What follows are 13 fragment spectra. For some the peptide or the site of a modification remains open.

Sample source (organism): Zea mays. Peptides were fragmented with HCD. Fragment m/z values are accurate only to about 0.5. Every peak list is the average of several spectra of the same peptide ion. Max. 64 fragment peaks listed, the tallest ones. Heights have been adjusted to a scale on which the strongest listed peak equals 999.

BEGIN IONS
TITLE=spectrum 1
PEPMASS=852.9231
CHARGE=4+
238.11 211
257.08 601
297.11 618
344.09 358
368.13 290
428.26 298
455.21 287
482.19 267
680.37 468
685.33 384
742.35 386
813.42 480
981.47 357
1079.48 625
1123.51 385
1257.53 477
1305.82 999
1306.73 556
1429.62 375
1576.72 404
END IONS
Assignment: DQ(deam)VIATGLPASPGAAVGQVVFTAEDAEAWHSQGK
ID confidence: 0.35
Next best: DQVIATGLPASPGAAVGQ(deam)VVFTAEDAEAWHSQGK (prob. 0.20)
Fragment ions for the leading candidate: b3 344.09; y6 742.35; y7 813.42; b21-H2O++ 981.47; y11 1257.53; y26++ 1305.82; y13 1429.62; y14 1576.72

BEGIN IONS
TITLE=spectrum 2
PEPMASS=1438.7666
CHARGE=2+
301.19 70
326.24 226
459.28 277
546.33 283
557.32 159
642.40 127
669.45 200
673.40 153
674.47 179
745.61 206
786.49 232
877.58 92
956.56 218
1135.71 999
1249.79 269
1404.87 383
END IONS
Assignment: EVDMVIVPATTGQMGVLPGHVATIAELK
ID confidence: 0.60
Fragment ions: b3-H2O 326.24; a5 546.33; b5-NH3 557.32; b6-H2O 669.45; y6 674.47; y7 745.61; b7 786.49; y11 1135.71; y14 1404.87

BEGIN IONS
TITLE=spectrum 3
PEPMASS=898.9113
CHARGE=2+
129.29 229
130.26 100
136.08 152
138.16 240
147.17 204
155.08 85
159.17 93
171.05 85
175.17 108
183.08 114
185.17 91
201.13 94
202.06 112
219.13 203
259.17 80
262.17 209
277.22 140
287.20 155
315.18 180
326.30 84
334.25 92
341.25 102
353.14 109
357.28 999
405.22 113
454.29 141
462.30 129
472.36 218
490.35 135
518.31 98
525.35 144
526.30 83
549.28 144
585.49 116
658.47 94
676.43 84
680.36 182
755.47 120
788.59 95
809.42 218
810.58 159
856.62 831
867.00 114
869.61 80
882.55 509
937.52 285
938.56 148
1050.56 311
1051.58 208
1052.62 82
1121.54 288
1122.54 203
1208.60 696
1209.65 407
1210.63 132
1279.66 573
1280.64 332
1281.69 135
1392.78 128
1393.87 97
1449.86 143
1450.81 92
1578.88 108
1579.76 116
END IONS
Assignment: AM(ox)EGLASALQEMSAESR
ID confidence: 0.99
Fragment ions: y1 175.17; b2-H2O 201.13; b2 219.13; y2 262.17; b4 405.22; y4 462.30; a5 490.35; b5 518.31; y5 549.28; b7-H2O 658.47; b7 676.43; y6 680.36; y7 809.42; y8 937.52; y8 M+1 938.56; y9 1050.56; y9 M+1 1051.58; y10 1121.54; y10 M+1 1122.54; y11 1208.60; y11 M+1 1209.65; y12 1279.66; y12 M+1 1280.64; y13 1392.78; y13 M+1 1393.87; y14 1449.86; y14 M+1 1450.81; y15 1578.88; y15 M+1 1579.76

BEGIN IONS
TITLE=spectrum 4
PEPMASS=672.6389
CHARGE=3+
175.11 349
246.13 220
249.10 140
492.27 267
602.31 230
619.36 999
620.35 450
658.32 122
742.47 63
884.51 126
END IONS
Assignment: AINGALEC(cam)NGNNPAQMN(deam)AR
ID confidence: 0.30
Next best: AINGALEC(cam)N(deam)GNNPAQMNAR (prob. 0.10); AIN(deam)GALEC(cam)NGNNPAQMNAR (prob. 0.10)
Fragment ions for the leading candidate: y1 175.11; y2 246.13; y4 492.27; y5-H2O 602.31; y8-H2O 884.51

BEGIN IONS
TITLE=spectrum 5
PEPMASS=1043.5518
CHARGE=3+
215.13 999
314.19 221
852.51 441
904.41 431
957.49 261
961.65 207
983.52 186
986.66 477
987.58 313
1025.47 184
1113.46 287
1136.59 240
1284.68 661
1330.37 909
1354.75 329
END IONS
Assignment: EIILSTNSGQIGVLPNHAPIN(deam)TAVDMGPLR
ID confidence: 0.45
Next best: EIILSTNSGQIGVLPN(deam)HAPINTAVDMGPLR (prob. 0.15)
Fragment ions for the leading candidate: a2 215.13; y16++ 852.51; y19++ 986.66; b10-H2O 1025.47; y22++ or b22++ 1136.59; y12 1284.68; y26++ 1330.37

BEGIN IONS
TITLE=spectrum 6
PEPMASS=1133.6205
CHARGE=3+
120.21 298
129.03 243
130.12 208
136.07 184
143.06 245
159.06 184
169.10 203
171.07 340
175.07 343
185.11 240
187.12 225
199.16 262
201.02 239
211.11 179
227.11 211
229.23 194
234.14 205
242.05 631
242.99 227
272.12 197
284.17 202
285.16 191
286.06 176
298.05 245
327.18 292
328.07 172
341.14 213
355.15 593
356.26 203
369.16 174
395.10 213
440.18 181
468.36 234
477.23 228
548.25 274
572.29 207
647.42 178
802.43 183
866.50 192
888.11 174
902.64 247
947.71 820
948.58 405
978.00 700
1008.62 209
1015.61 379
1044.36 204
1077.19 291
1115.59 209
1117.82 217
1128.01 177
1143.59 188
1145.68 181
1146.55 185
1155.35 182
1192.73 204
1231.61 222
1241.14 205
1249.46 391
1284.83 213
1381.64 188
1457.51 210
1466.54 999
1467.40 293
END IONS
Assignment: AVALLPEHALVGLVTFGTQVHLHELGFSDLSK
ID confidence: 0.90
Fragment ions: immonium F 120.21; y1-H2O 129.03; a2 143.06; b2 171.07; y2 234.14; b3 242.05; b4 355.15; b4 M+1 356.26; b5 468.36; b23+++ 802.43; y8 866.50; b9 or y25+++ 902.64; y27+++ 978.00; y18++ 1008.62; b10 1015.61; y30+++ 1077.19; y10-NH3 1115.59; precursor-H2O+++ 1128.01; y21++ or a12 1143.59; y22++ 1192.73; y23++ 1249.46; b13 or y24++ 1284.83; y27++ 1466.54

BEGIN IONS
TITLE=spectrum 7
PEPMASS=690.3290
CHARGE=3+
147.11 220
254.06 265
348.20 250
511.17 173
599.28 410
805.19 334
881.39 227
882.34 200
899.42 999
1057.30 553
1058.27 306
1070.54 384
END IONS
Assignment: C(cam)HMNTC(cam)PVGIATQDPVLR
ID confidence: 0.60
Fragment ions: y5 599.28; y8-H2O 881.39; y8 899.42; b9 1057.30; b9 M+1 1058.27

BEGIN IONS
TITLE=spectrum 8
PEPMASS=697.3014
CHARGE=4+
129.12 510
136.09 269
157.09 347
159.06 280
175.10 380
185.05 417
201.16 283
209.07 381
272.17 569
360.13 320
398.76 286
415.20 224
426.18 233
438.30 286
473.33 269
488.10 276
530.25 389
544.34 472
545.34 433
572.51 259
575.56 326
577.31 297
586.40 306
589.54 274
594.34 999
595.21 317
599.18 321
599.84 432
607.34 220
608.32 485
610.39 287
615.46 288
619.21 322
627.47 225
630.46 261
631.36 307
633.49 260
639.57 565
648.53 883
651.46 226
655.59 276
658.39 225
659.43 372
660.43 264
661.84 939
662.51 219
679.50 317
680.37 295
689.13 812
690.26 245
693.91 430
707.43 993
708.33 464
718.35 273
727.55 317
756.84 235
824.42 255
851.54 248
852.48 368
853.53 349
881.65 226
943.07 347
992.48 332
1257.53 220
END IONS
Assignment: AHGTAVGLPSDDDMGNS(ph)EVGHN(deam)ALGAGR
ID confidence: 0.75
Next best: AHGTAVGLPS(ph)DDDMGNSEVGHN(deam)ALGAGR (prob. 0.20)
Protein's organism: Zea mays
Fragment ions for the leading candidate: y1-H2O 157.09; y1 175.10; b2 209.07; y4 360.13; y8++ 398.76; b5 438.30; y5 473.33; y6 544.34; b7 594.34; b7 M+1 595.21; y7 659.43; b8 707.43; b8 M+1 708.33; y16-H2O++ 824.42; b26+++ 852.48; y19-H3PO4++ 943.07; b27-H3PO4++ 1257.53

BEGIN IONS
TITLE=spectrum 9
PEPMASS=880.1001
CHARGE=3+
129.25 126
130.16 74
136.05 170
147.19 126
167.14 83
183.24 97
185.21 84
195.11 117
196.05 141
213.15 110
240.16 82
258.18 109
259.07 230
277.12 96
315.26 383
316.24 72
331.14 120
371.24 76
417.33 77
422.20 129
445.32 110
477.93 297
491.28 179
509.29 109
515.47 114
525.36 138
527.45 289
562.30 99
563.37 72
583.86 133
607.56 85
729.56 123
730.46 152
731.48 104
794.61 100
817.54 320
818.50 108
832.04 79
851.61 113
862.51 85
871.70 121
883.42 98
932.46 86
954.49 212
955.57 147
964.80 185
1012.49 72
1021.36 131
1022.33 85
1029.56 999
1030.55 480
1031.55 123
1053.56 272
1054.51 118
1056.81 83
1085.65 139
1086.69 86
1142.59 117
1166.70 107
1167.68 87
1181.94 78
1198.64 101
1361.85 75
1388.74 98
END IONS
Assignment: EM(ox)YSALN(deam)AVSGHYISFGPTAPIPAK
ID confidence: 0.99
Fragment ions: y1-H2O 129.25; immonium Y 136.05; y1 147.19; b2-H2O 259.07; b2 277.12; y3 315.26; y9-H2O++ 417.33; b3-H2O 422.20; b4-H2O 509.29; y5 525.36; y8 794.61; y9 851.61; y17-H2O++ 862.51; y17++ 871.70; y19++ 964.80; y20++ 1021.36; y21++ 1056.81; y11 1085.65; y11 M+1 1086.69; y23++ 1181.94; y12 1198.64; y13 1361.85

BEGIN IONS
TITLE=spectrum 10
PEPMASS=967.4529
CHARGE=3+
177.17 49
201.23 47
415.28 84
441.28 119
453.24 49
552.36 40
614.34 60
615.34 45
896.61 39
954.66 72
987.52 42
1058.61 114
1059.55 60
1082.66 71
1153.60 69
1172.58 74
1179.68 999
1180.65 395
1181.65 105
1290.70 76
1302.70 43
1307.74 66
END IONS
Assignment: ELMGNSEPEALM(ox)AGFQPEDVLPDAPAR
ID confidence: 0.50
Next best: ELM(ox)GNSEPEALMAGFQPEDVLPDAPAR (prob. 0.10)
Fragment ions for the leading candidate: b6-H2O 614.34; b9 987.52; b10 1058.61; b10 M+1 1059.55; y10 1082.66; b11-H2O 1153.60; y11 1179.68; y11 M+1 1180.65; y12 1307.74

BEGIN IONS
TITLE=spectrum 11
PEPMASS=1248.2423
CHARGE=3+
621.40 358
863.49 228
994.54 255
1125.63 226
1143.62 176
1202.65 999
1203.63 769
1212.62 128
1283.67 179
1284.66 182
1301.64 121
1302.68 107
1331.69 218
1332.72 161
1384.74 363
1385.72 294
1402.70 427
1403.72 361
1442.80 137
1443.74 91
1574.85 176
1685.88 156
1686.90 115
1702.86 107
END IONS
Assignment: ETTLEHEATMSATPVNTQVQDQEPLEEIEDTEK
ID confidence: 0.90
Fragment ions: y5 621.40; y7 863.49; b9-H2O 994.54; b10-H2O 1125.63; b10 1143.62; y10 1202.65; y10 M+1 1203.63; b11-H2O or y21-H2O++ 1212.62; b12-H2O 1283.67; b12-NH3 1284.66; b12 1301.64; b12 M+1 1302.68; y11 1331.69; y11 M+1 1332.72; b13-H2O 1384.74; b13-H2O M+1 1385.72; b13 1402.70; b13 M+1 1403.72; y12-NH3 1442.80; y12-NH3 M+1 1443.74; y13 1574.85; y14-NH3 1685.88; y14-NH3 M+1 1686.90; y14 1702.86

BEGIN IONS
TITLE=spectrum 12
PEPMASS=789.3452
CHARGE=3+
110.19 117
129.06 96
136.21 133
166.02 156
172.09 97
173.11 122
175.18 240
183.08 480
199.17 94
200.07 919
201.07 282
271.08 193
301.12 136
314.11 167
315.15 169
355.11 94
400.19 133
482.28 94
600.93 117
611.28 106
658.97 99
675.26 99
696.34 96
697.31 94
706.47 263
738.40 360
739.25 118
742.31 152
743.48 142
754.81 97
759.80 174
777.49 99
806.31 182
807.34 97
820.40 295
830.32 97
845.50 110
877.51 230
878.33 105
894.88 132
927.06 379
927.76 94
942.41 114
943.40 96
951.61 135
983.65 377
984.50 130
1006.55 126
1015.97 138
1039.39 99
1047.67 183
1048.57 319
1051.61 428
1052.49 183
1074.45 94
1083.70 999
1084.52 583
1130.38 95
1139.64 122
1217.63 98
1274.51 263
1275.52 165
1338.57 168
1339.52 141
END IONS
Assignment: AQ(deam)AELVDYHGSGMSIMEM(ox)SHR
ID confidence: 0.80
Next best: AQ(deam)AELVDYHGSGMSIM(ox)EMSHR (prob. 0.20)
Fragment ions for the leading candidate: immonium H 110.19; immonium Y 136.21; a2 173.11; y1 175.18; b2-H2O 183.08; y3++ 200.07; y5 675.26; y13++ 738.40; y6 806.31; y6 M+1 807.34; y15++ 877.51; y16++ 927.06; y17++ 983.65; y8 1006.55; y19++ 1083.70; y12 1338.57; y12 M+1 1339.52

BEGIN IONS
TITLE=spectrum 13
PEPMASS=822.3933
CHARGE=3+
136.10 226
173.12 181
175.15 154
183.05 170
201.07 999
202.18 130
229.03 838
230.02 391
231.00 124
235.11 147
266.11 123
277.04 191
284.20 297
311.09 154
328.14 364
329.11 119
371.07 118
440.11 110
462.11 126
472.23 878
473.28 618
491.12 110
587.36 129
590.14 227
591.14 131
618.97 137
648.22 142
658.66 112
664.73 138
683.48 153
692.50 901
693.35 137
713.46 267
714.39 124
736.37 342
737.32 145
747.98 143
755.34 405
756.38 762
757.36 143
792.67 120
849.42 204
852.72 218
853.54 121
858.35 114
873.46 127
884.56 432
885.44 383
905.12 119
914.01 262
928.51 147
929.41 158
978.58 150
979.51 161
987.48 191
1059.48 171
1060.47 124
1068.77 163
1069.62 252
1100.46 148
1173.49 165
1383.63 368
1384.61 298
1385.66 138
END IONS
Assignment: DIVYM(ox)EN(deam)AEPINGEHPEILHK
ID confidence: 0.90
Next best: DIVYM(ox)ENAEPIN(deam)GEHPEILHK (prob. 0.05)
Fragment ions for the leading candidate: immonium Y 136.10; a2 201.07; b2 229.03; y2-H2O 266.11; y2 284.20; b3 328.14; y12+++ 462.11; b4 491.12; y10++ 587.36; b10++ 590.14; y12-H2O++ 683.48; y12++ 692.50; y18+++ 713.46; y6 736.37; y6 M+1 737.32; y13-H2O++ 747.98; y14++ 792.67; y7 873.46; b16++ 914.01; b17++ 978.58; y9 1059.48; y9 M+1 1060.47; y18++ 1069.62; y10 1173.49; y12 1383.63; y12 M+1 1384.61